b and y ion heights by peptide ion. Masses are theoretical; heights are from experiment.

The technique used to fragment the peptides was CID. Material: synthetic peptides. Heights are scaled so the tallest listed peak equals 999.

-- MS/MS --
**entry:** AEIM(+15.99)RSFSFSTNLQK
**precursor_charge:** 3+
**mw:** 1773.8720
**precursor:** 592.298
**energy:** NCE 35
     mass Abundance       ion
  201.087        83        b2
  275.171        32        y2
  302.177         9      y5²⁺
  309.157        13      b5²⁺
  314.171        31        b3
  345.693        34      y6²⁺
  352.673        22      b6²⁺
  388.255        45        y3
  419.227       147      y7²⁺
  426.208       205      b7²⁺
  461.206        93        b4
  462.743       108      y8²⁺
  469.724       280      b8²⁺
  502.298       121        y4
  536.277        61      y9²⁺
  543.258       334      b9²⁺
  579.793       101     y10²⁺
  586.774        33     b10²⁺
  603.346       233        y5
  617.308        46        b5
  637.298        72     b11²⁺
  657.844       125     y11²⁺
  690.378       587        y6
  694.319       138     b12²⁺
  704.340        84        b6
  731.361       187     y12²⁺
  750.861       124     b13²⁺
  787.903       999     y13²⁺
  814.891       366     b14²⁺
  837.446       306        y7
  851.408       205        b7
  852.425       117     y14²⁺
  924.479       335        y8
  938.440       141        b8
 1071.547        15        y9
 1085.508        46        b9
 1158.579         4       y10
 1172.541         4       b10
 1387.631         1       b12
 1500.715         1       b13

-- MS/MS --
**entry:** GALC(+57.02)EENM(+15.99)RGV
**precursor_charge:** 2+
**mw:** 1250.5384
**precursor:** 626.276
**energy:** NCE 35
     mass Abundance       ion
  242.150        81        b3
  296.647         2      y5²⁺
  331.209       229        y3
  402.181       119        b4
  478.244       186        y4
  505.705       939      y8²⁺
  531.223       107        b5
  539.226       407      b9²⁺
  562.247       999      y9²⁺
  567.737       251     b10²⁺
  592.287       433        y5
  660.266       137        b6
  721.330       332        y6
  774.309        57        b7
  850.372       606        y7
  921.344        99        b8
 1010.403       346        y8
 1077.445         8        b9
 1123.487        12        y9
 1134.467        13       b10

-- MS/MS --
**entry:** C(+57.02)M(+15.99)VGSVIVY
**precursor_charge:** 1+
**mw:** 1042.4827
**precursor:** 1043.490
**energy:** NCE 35
     mass Abundance       ion
  308.073        14        b2
  394.234         3        y3
  407.142        63        b3
  464.163       107        b4
  493.302         6        y4
  551.195        50        b5
  580.334         5        y5
  637.356        18        y6
  650.264       210        b6
  736.424        49        y7
  763.348       495        b7
  862.416       999        b8
  883.459         4        y8

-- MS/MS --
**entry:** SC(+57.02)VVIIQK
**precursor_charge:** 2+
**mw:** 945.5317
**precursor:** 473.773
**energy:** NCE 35
     mass Abundance       ion
  147.113        29        y1
  248.070       433        b2
  251.173         1      y4²⁺
  275.171        40        y2
  300.708         3      y5²⁺
  347.138       254        b3
  350.242         4      y6²⁺
  388.255       147        y3
  430.257        76      y7²⁺
  446.207       136        b4
  501.340       240        y4
  559.291       109        b5
  600.408       714        y5
  672.375        62        b6
  699.476       999        y6
  800.433        64        b7
  859.507         3        y7

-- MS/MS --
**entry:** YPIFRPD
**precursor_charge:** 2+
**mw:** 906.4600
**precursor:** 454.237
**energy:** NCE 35
     mass Abundance       ion
  231.098        19        y2
  261.123       131        b2
  324.179        78      y5²⁺
  339.192         2      b5²⁺
  372.706       999      y6²⁺
  374.207        69        b3
  387.199        54        y3
  521.276        10        b4
  534.267       325        y4
  647.351       483        y5
  677.377        30        b5
  744.404       103        y6

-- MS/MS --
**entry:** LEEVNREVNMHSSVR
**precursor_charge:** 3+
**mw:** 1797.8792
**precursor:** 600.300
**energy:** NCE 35
     mass Abundance       ion
  175.119        24        y1
  181.113         8      y3²⁺
  243.134       177        b2
  274.187        15        y2
  293.159        94      y5²⁺
  358.679        70      y6²⁺
  361.219        51        y3
  371.198        25      b6²⁺
  372.177        83        b3
  415.701        58      y7²⁺
  435.719        73      b7²⁺
  448.251       405        y4
  465.235       182      y8²⁺
  471.245       112        b4
  485.254       114      b8²⁺
  529.756        43      y9²⁺
  542.275       128      b9²⁺
  585.288       415        b5
  585.310       415        y5
  607.795        46     b10²⁺
  607.807        46     y10²⁺
  664.828       300     y11²⁺
  676.325       183     b11²⁺
  714.362       215     y12²⁺
  716.351       144        y6
  741.389        32        b6
  763.357        49     b13²⁺
  778.884       999     y13²⁺
  812.891        44     b14²⁺
  830.394       171        y7
  843.405       484     y14²⁺
  870.432       156        b7
  929.462        22        y8
  969.500        64        b8
 1058.505        13        y9
 1083.543        89        b9
 1214.583        99       b10
 1214.606        99       y10

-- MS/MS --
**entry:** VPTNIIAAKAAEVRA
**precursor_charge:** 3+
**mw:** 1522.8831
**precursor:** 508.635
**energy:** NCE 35
     mass Abundance       ion
  173.116         2      y3²⁺
  197.128        48        b2
  246.156        14        y2
  273.156         2      y5²⁺
  298.176        22        b3
  308.674        25      y6²⁺
  345.224       177        y3
  372.722        46      y7²⁺
  408.240        35      y8²⁺
  412.219        19        b4
  443.759       133      y9²⁺
  454.782        33      b9²⁺
  474.267        86        y4
  490.300       149     b10²⁺
  500.301       166     y10²⁺
  525.303        31        b5
  545.304       142        y5
  556.843        88     y11²⁺
  590.340        34     b12²⁺
  613.864       282     y12²⁺
  616.341       220        y6
  638.387        47        b6
  664.388       999     y13²⁺
  709.424        30        b7
  712.915       892     y14²⁺
  717.925       191     b14²⁺
  744.436        17        y7
  780.461        63        b8
  815.473        15        y8
  886.510        26        y9
  908.556        24        b9
  999.595        11       y10
 1112.679         1       y11
 1179.673         2       b12
 1226.722         1       y12

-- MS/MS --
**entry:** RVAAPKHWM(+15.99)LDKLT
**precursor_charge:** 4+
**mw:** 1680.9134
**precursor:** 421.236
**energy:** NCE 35
     mass Abundance       ion
  120.066        17        y1
  164.111         1      b3²⁺
  181.126         1      y3²⁺
  233.150        34        y2
  254.157        11      b7³⁺
  256.177        21        b2
  295.181        11      y5²⁺
  312.203         7      b6²⁺
  316.184       117      b8³⁺
  327.214       277        b3
  361.245        38        y3
  365.196       161      b9³⁺
  368.699        52      y6²⁺
  380.732       354      b7²⁺
  396.546       306      y9³⁺
  398.251       247        b4
  402.890        88     b10³⁺
  428.897        29     y10³⁺
  441.233        67     b11³⁺
  452.576        66     y11³⁺
  461.739       258      y7²⁺
  473.772       999      b8²⁺
  476.255        92     y12³⁺
  476.271        92        y4
  483.931       292     b12³⁺
  495.304        16        b5
  509.278        36     y13³⁺
  521.626       666     b13³⁺
  530.268        39      y8²⁺
  547.290        68      b9²⁺
  589.356       187        y5
  594.316        65      y9²⁺
  603.832        54     b10²⁺
  623.399       120        b6
  642.842       176     y10²⁺
  661.345       204     b11²⁺
  678.361        16     y11²⁺
  713.879        15     y12²⁺
  725.393       132     b12²⁺
  736.391        39        y6
  760.458         4        b7
  763.413         2     y13²⁺
  781.935         1     b13²⁺
  922.470         5        y7
  946.537         1        b8
 1059.529         3        y8

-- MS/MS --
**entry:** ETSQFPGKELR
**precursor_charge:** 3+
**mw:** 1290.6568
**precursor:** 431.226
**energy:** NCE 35
     mass Abundance       ion
  175.119         6        y1
  209.126         1      y3²⁺
  231.098         6        b2
  273.174         5      y4²⁺
  288.203        20        y2
  301.685        39      y5²⁺
  318.130         9        b3
  350.211       312      y6²⁺
  417.246        21        y3
  423.745       999      y7²⁺
  438.217         1      b8²⁺
  446.188         1        b4
  487.775       168      y8²⁺
  531.291       120      y9²⁺
  545.341         3        y4
  559.280        10     b10²⁺
  581.814        14     y10²⁺
  602.362         3        y5
  747.331         1        b7
  846.483         1        y7
 1004.468         1        b9

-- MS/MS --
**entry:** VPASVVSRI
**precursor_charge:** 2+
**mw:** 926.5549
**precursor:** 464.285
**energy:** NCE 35
     mass Abundance       ion
  132.102         1        y1
  197.128        70        b2
  268.166        45        b3
  287.190         5      y5²⁺
  288.203        18        y2
  330.706         2      y6²⁺
  355.198        52        b4
  366.224         6      y7²⁺
  375.235        74        y3
  398.737       157      b8²⁺
  414.751       999      y8²⁺
  454.266        70        b5
  474.303       227        y4
  553.334        24        b6
  573.372        92        y5
  640.366         4        b7
  660.404       152        y6
  731.441       216        y7
  796.468         7        b8
  828.494        43        y8

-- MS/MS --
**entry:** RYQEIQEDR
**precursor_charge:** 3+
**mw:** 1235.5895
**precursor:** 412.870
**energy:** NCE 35
     mass Abundance       ion
  175.119        27        y1
  210.098         5      y3²⁺
  224.619        12      b3²⁺
  274.127       141      y4²⁺
  289.140        77      b4²⁺
  290.146        60        y2
  320.172        16        b2
  330.669        92      y5²⁺
  345.682       625      b5²⁺
  395.190        29      y6²⁺
  409.711         1      b6²⁺
  419.188       215        y3
  448.230        37        b3
  459.220         4      y7²⁺
  474.233        44      b7²⁺
  531.746        18      b8²⁺
  540.751         1      y8²⁺
  547.247       999        y4
  577.273       588        b4
  660.331        25        y5
  690.357       106        b5
  789.374         5        y6
  818.416         8        b6

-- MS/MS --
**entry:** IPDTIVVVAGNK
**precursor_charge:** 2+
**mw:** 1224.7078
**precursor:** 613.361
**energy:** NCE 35
     mass Abundance       ion
  211.144        24        b2
  261.156        13        y2
  294.179         1      y6²⁺
  318.177        53        y3
  326.171        33        b3
  389.214       121        y4
  400.255         9      y8²⁺
  427.219       120        b4
  488.283       131        y5
  508.293        20     y10²⁺
  540.303       117        b5
  556.819       999     y11²⁺
  587.351       214        y6
  639.371        56        b6
  686.420       490        y7
  738.440        50        b7
  799.504       158        y8
  837.508        47        b8
  900.551       153        y9
  908.545        27        b9
  965.567         7       b10
 1015.578       216       y10
 1079.609        15       b11
 1112.631       125       y11